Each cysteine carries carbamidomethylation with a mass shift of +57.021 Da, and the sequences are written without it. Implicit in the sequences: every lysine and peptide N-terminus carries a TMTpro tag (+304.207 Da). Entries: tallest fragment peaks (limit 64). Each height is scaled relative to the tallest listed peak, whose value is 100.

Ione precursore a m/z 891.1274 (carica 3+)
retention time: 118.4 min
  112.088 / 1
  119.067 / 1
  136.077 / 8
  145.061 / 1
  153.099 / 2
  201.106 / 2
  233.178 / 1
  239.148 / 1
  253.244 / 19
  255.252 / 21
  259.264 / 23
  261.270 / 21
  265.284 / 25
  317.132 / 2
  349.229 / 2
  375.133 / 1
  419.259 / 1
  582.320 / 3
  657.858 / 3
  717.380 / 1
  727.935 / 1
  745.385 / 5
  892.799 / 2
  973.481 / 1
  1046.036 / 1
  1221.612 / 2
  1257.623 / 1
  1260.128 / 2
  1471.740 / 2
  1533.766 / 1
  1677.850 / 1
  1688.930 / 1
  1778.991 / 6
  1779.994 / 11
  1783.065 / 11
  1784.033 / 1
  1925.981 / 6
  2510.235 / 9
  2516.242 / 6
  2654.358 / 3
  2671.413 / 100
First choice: NYYPMVQSAFIEDDKSR, 0.90
Modifications: only the fixed ones
Chemical formula: C107[13C]14H185N25[15N]4O36S
Theoretical neutral mass: 2670.3609 Da
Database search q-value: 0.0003
Order not shown by the fragments: P4-M5, V6-R17
Matched peaks: {"imm. R-NH3": 112.088, "imm. Y": 136.077, "b(1)": 419.259, "b(2)": 582.320, "a(3)": 717.380, "b(3)": 745.385, "b(5)": 973.481}

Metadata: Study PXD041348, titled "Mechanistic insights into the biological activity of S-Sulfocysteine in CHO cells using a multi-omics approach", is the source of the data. Organism of origin: Cricetulus griseus. The sample: run type: fraction series; strain: CHO-K1 GS; material: cells; extract: tryptic peptides, high pH reversed-phase fraction; fraction: fraction 3. Digest: trypsin. Spectrometer: timsTOF Pro.